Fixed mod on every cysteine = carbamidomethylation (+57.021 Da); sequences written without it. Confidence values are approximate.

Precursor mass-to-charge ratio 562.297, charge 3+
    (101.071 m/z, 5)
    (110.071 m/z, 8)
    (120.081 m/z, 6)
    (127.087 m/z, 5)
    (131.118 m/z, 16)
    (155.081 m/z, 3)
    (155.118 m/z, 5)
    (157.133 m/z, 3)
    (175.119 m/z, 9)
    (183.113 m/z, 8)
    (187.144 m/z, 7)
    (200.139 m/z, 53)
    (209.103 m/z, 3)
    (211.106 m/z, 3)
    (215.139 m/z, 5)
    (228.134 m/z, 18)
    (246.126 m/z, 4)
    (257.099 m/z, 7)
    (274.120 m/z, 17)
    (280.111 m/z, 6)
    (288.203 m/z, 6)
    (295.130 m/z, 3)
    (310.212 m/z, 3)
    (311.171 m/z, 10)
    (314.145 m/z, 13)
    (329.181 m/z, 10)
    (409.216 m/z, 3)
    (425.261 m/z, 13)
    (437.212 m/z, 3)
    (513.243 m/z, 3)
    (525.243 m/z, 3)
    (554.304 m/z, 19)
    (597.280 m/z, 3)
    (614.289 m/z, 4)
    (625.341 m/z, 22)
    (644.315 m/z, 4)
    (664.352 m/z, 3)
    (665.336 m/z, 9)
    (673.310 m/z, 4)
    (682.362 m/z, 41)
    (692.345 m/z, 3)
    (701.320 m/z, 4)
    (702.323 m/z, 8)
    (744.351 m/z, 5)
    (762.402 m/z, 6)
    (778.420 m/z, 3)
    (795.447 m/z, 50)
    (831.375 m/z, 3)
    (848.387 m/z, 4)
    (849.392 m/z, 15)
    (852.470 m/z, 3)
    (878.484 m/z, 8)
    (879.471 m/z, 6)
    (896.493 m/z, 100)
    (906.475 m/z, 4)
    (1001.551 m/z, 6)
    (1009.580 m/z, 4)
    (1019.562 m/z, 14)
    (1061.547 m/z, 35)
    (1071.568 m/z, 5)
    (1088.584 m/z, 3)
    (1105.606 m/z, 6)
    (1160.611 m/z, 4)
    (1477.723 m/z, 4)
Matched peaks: y1 +R (175.12) | y6 (625.34) | y7 +H (762.40) | y10 +PTT (1061.55) | y11 +V (1160.61) | b2 +GP (155.08) | a2 (127.09) | imm. Q (101.07) | imm. H (110.07)
First choice: GPQELVPTTHPGQPAR [90%]
Modifications: none
Chemical formula: C73H117N23O23
Intensity explained: 15%
Bonds covered: 6 of 15
Precursor neutral mass: 1683.869 Da
Order taken from the database: G1-P2, Q3-L5, P7-T9, P11-A15

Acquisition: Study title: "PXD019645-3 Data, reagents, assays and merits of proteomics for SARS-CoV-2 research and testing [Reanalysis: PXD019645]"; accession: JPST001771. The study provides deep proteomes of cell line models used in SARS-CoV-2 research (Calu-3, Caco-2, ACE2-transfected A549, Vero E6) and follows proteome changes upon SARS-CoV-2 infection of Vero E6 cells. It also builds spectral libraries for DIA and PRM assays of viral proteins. Digestion enzyme: trypsin. MS used: Orbitrap Fusion Lumos.